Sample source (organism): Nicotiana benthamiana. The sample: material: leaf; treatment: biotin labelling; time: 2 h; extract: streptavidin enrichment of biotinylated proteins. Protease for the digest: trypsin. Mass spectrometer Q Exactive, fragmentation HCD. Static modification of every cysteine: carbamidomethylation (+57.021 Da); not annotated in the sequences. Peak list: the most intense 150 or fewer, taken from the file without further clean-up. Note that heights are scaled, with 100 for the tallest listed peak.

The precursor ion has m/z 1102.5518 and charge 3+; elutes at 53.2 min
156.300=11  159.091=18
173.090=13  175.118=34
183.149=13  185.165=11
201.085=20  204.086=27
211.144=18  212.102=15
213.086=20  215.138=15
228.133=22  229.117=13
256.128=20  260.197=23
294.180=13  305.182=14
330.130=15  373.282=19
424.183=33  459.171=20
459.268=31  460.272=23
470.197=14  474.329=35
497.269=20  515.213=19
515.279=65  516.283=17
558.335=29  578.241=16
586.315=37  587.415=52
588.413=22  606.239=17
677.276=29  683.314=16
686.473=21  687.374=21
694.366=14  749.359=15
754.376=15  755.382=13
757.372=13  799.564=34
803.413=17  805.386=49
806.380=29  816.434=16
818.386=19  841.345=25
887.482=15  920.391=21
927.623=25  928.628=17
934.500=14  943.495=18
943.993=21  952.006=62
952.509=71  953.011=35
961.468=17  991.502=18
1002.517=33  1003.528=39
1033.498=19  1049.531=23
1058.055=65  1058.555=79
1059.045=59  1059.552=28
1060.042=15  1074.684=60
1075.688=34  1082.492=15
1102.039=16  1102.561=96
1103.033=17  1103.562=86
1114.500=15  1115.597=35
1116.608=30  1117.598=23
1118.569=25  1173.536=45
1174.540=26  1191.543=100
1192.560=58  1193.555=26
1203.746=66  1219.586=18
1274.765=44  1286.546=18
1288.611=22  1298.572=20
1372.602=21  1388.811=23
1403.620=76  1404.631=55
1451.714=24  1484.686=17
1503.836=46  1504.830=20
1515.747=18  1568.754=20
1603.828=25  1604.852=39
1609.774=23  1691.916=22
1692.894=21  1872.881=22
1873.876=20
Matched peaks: 260.197 y2 +IK; 373.282 y3 +I; 474.329 y4 +T; 587.415 y5 +L; 686.473 y6 +V; 799.564 y7 +L; 927.623 y8 +Q; 1074.684 y9 +F; 1203.746 y10 +E; 1274.765 y11 +A; 1388.811 y12 +N; 1503.836 y13 +D; 1691.916 y15 +ST; 952.006 y17++ +PN; 1058.055 y19++ +PD; 201.085 b2 +AE; 330.130 b3 +E; 459.171 b4 +E; 606.239 b5 +F; 677.276 b6 +A; 805.386 b7 +K; 920.391 b8 +N(+0.98); 1191.543 b11 +GTI; 1288.611 b12 +P; 1403.620 b13 +D; 943.495 y17-NH3++; 1049.531 y19-NH3++; 1173.536 b11-H2O; 173.090 a2; 578.241 a5; 183.149 IP-CO internal; 211.144 IP internal; 212.102 PN internal; 213.086 PD internal; 215.138 TI internal; 424.183 PDPN internal; 588.413 y5 isotope; 928.628 y8 isotope; 943.993 y17-NH3++ isotope; 952.509 y17++ isotope; 953.011 y17++ 2nd isotope; 1058.555 y19++ isotope; 1075.688 y9 isotope; 1174.540 b11-H2O isotope; 1404.631 b13 isotope; 1504.830 y13 isotope
Sequence: AEEEFAKN(+0.98)GTIPDPNSTDNAEFQLVLTIIK (fairly high, 95%)
Chemical formula: C146H229N35O52; Theoretical neutral mass: 3304.6351 Da; Error: -0.5 ppm; Bond coverage: 23 of 29; Protein match: Adenosylhomocysteinase (SAHH, P68172); Measured neutral mass: 3304.634 Da